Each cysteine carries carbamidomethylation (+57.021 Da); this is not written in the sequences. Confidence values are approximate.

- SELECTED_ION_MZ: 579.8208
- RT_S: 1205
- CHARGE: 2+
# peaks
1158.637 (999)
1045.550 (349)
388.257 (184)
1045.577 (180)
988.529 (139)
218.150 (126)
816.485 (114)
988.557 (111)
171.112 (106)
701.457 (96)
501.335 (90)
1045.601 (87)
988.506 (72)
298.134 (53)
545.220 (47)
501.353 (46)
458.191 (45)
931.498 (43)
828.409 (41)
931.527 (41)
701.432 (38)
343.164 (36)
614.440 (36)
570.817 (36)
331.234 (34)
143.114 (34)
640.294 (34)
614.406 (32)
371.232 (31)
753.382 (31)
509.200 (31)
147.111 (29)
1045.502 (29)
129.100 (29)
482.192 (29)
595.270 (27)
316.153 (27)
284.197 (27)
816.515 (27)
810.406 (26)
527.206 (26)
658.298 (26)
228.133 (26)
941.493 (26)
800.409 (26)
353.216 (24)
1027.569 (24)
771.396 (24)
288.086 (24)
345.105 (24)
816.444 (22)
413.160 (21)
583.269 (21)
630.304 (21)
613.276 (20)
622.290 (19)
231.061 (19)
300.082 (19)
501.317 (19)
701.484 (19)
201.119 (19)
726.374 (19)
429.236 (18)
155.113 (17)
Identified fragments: 1158.637 p, 1045.550 y11, 388.257 y4, 988.529 y10, 218.150 y2, 816.485 y8, 171.112 b2, 701.457 y7, 501.335 y5, 545.220 b6, 458.191 b5, 931.498 y9, 828.409 b9, 343.164 b4, 570.817 p-H2O^2+, 331.234 y3, 640.294 b7-H2O, 371.232 y4-NH3, 753.382 b8-H2O, 147.111 y1, 316.153 internal DSL, 284.197 internal LLG, 810.406 b9-H2O, 527.206 b6-H2O, 658.298 b7, 228.133 b3, 941.493 b10, 800.409 a9, 771.396 b8, 345.105 internal GGDD, 231.061 internal DD, 429.236 internal DSLL
Top candidate: LGGDDSLLGIAK (prob. 0.99)
Elemental formula: C50H87N13O18
Monoisotopic mass: 1157.6292 Da
Error: -1.9 ppm
Intensity explained: 71%
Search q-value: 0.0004
Precursor neutral mass: 1157.627 Da

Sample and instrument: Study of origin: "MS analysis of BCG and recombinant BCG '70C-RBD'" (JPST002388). Sample details: organism: Mycobacterium bovis BCG; medium: Sauton medium; extract: SDS-PAGE gel band, in-gel trypsin digest. Protease for the digest: trypsin. MS used: TripleTOF 5600.